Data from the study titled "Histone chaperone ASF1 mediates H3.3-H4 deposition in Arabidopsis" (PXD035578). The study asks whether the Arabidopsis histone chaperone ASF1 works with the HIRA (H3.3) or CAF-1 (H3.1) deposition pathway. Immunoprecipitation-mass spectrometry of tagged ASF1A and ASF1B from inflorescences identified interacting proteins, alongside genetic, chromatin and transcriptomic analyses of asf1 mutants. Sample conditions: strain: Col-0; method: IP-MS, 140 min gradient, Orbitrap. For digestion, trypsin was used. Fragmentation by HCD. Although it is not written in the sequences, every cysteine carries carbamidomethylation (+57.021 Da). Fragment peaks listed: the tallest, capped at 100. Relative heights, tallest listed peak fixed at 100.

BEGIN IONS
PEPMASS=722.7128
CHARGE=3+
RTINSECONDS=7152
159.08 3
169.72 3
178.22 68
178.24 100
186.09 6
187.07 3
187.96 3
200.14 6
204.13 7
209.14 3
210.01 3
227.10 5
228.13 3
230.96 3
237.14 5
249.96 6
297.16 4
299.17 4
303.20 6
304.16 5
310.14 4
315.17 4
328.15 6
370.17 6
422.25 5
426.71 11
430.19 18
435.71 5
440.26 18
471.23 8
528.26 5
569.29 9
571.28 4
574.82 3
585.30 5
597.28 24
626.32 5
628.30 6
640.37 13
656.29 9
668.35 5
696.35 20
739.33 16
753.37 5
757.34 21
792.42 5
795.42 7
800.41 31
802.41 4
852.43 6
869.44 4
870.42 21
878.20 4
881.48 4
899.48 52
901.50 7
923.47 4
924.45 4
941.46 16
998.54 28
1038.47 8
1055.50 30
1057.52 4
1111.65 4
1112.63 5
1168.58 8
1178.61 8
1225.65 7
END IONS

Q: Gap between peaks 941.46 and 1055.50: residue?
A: Taking the difference yields 114.04, in agreement with asparagine (N), residue mass 114.04.

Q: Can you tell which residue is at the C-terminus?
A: Lysine [K].

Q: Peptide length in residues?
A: 20 amino acid residues.

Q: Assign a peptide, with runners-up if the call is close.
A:
- DAKDPETLANLVVCSLHVGK: 99%

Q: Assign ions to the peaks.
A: a2 159.08; int. AN 186.09; b2 187.07; int. AK 200.14; y2 204.13; int. HV-28 209.14; int. PE 227.10; int. NL 228.13; int. HV 237.14; b3-18 297.16; int. LAN 299.17; y3 303.20; int. PET-18 310.14; b3 315.17; int. PET 328.15; b7-18(2+) 370.17; y4-18 422.25; b8-18(2+) 426.71; b4 430.19; b8(2+) 435.71; y4 440.26; b9(2+) 471.23; b10(2+) 528.26; int. PETLAN 626.32; y6 640.37; b6 656.29; b7-18 739.33; b7 757.34; y7 800.41; b8 870.42; y8-18 881.48; y8 899.48; b17-18(2+) 923.47; b9 941.46; y9 998.54; b10-17 1038.47; b10 1055.50; b11 1168.58

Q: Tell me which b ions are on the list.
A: b2, b3, b4, b6, b7, b8, b9, b10 and b11.

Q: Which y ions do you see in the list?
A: y2, y3, y4, y6, y7, y8 and y9.